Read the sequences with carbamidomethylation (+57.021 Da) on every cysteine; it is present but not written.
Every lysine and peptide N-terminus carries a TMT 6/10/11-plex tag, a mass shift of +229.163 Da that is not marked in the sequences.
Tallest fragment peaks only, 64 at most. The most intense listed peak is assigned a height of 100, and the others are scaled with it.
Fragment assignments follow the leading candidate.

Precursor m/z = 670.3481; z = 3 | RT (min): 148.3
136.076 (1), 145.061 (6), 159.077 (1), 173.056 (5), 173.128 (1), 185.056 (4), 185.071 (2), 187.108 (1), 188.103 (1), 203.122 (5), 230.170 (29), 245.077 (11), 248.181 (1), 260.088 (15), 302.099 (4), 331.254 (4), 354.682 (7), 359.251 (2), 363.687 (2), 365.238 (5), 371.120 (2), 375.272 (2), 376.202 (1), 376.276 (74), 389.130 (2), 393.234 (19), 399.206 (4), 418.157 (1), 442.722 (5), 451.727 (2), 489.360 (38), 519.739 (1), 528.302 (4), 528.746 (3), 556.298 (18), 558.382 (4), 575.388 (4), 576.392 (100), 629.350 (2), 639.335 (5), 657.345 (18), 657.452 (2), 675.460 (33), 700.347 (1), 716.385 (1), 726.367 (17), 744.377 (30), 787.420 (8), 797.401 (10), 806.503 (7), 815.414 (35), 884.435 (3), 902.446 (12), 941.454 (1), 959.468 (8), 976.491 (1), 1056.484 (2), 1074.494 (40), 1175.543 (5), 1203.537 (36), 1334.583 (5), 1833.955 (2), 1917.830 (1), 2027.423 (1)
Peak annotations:
y1	376.276
y2	489.360
y3	576.392
y4	675.460
y5	806.503
b1	393.234
b2	556.298
b3	657.345
b4	744.377
b5	815.414
b6	902.446
b7	959.468
b8	1074.494
b9	1203.537
b10	1334.583
y1-NH3	359.251
y3-H2O	558.382
y4-H2O	657.452
b3-H2O	639.335
b4-H2O	726.367
b5-H2O	797.401
b6-H2O	884.435
b7-H2O	941.454
b8-H2O	1056.484
a1	365.238
a2	528.302
a3	629.350
a4	716.385
a5	787.420
a9	1175.543
int. SG	145.061
int. SA	159.077
int. GD	173.056
int. VS	187.108
int. DE	245.077
int. SGD	260.088
int. GDE	302.099
int. SGDE	389.130
immonium Y	136.076
whole tag	230.170
Hits:
#1 YYTSASGDEMVSLK: 0.99
PTMs: only the fixed ones
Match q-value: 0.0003
Protein match: Heat shock protein HSP 90-alpha (HSP90AA1, P07900)
Residues: 465-478
Protein's organism: Homo sapiens

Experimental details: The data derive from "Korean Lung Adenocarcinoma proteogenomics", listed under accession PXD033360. Sample from Homo sapiens. Enzymatic digestion was performed using trypsin. Measured on Q Exactive (HCD).